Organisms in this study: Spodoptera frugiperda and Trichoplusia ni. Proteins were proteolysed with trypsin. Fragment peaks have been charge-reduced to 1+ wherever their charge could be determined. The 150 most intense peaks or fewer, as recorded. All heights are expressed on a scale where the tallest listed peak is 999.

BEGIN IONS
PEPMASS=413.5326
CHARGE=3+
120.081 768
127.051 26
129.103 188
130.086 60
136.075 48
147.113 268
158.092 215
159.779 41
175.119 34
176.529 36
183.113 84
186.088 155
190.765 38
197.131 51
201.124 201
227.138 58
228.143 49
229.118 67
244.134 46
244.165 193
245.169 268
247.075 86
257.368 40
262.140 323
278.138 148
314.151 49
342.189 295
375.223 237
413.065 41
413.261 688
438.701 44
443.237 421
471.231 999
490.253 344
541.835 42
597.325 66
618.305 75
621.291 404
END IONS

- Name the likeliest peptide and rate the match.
  RANEFMDLDK [99%]

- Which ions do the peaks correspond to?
  147.113 y1, 262.140 y2, 375.223 y3, 490.253 y4, 621.291 y5, 342.189 b3, 471.231 b4, 618.305 b5, 129.103 y1-H2O, 130.086 y1-NH3, 443.237 a4, 158.092 AN-CO internal, 186.088 AN internal, 201.124 DL-CO internal, 229.118 DL internal, 247.075 MD internal, 120.081 immonium F

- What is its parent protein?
  Eukaryotic translation initiation factor 3 subunit A (LOC118274470, A0A9R0DT39, Spodoptera frugiperda), residues 14 to 23; number of other genes with the same peptide: 2.

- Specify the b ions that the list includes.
  b3, b4 and b5.

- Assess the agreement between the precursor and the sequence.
  The error is -0.1 ppm, given a calculated m/z of 413.5327.